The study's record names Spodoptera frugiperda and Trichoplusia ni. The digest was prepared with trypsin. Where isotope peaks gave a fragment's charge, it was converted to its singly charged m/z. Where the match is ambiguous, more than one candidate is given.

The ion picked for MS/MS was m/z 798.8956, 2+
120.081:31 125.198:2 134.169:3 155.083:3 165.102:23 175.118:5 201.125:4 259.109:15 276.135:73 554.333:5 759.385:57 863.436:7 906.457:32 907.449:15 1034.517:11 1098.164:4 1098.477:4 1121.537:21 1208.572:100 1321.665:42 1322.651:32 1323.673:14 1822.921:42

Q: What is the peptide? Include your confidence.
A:
#1 FQISSQFPQMLDR, 0.99

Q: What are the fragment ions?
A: y10 1208.572 | b2 276.135 | y6 759.385 | y11 1321.665 | y7 906.457 | F immonium 120.081 | y9 1121.537 | b2-NH3 259.109 | y8 1034.517 | y1 175.118 | internal-IS 201.125

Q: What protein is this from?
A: Uncharacterized protein LOC113495989 isoform X1 (LOC113495989, A0A7E5VRB3, Trichoplusia ni), residues 1476 to 1488.